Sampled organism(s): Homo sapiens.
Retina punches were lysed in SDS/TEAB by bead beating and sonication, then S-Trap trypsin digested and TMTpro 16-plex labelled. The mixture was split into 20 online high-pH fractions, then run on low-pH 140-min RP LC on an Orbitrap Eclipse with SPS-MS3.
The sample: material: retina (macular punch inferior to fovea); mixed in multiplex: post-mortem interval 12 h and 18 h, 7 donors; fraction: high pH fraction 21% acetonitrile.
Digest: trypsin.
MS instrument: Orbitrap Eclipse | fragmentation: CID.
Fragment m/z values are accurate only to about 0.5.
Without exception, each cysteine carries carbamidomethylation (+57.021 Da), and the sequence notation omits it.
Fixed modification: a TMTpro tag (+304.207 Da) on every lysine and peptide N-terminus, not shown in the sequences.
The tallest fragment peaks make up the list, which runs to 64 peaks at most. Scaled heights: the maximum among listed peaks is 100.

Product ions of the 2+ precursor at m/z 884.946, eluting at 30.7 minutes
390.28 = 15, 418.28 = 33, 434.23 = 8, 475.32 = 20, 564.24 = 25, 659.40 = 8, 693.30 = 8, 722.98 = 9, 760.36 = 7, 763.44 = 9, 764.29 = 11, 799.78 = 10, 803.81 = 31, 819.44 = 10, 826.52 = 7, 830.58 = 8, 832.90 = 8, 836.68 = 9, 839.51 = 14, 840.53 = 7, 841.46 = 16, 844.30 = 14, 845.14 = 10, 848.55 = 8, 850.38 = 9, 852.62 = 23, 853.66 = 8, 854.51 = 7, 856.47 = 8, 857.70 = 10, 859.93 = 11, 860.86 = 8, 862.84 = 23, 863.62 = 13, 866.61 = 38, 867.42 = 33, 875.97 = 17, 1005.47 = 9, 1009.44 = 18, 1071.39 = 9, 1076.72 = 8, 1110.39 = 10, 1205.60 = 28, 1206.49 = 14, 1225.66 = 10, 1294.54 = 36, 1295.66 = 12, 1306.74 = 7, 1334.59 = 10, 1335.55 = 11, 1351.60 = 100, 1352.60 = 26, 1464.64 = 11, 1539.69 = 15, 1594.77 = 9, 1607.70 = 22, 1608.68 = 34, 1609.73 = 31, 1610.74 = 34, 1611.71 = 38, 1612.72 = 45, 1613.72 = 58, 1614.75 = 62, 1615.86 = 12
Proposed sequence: LGPSTGSTAETQCR (0.99)
PTMs: only the fixed ones
Elemental formula: C65[13C]7H122N20[15N]2O27S
Calculated monoisotopic mass: 1767.8746 Da
Explained intensity: 37%
Bond coverage: 9 of 13
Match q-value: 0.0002
Precursor neutral mass: 1767.877 Da
Residues the ladder does not order: P3-S4, G6-T8, Q12-C13
Matched peaks:
390.28 = 15 "a1", 418.28 = 33 "b1", 434.23 = 8 "?", 475.32 = 20 "b2", 564.24 = 25 "y4", 659.40 = 8 "b4", 693.30 = 8 "y5", 722.98 = 9 "?", 760.36 = 7 "b5", 763.44 = 9 "?", 764.29 = 11 "y6", 799.78 = 10 "?", 803.81 = 31 "?", 819.44 = 10 "?", 826.52 = 7 "?", 830.58 = 8 "?", 832.90 = 8 "?", 836.68 = 9 "?", 839.51 = 14 "?", 840.53 = 7 "?", 841.46 = 16 "?", 844.30 = 14 "?", 845.14 = 10 "?", 848.55 = 8 "?", 850.38 = 9 "?", 852.62 = 23 "?", 853.66 = 8 "?", 854.51 = 7 "?", 856.47 = 8 "?", 857.70 = 10 "?", 859.93 = 11 "?", 860.86 = 8 "?", 862.84 = 23 "?", 863.62 = 13 "?", 866.61 = 38 "?", 867.42 = 33 "?", 875.97 = 17 "p-H2O 2+", 1005.47 = 9 "b8", 1009.44 = 18 "y9", 1071.39 = 9 "?", 1076.72 = 8 "b9", 1110.39 = 10 "y10", 1205.60 = 28 "b10", 1206.49 = 14 "b10 13C", 1225.66 = 10 "?", 1294.54 = 36 "y12", 1295.66 = 12 "y12 13C", 1306.74 = 7 "b11", 1334.59 = 10 "y13-NH3", 1335.55 = 11 "y13-NH3 13C", 1351.60 = 100 "y13", 1352.60 = 26 "y13 13C", 1464.64 = 11 "?", 1539.69 = 15 "?", 1594.77 = 9 "b13", 1607.70 = 22 "?", 1608.68 = 34 "?", 1609.73 = 31 "?", 1610.74 = 34 "?", 1611.71 = 38 "?", 1612.72 = 45 "?", 1613.72 = 58 "?", 1614.75 = 62 "?", 1615.86 = 12 "?"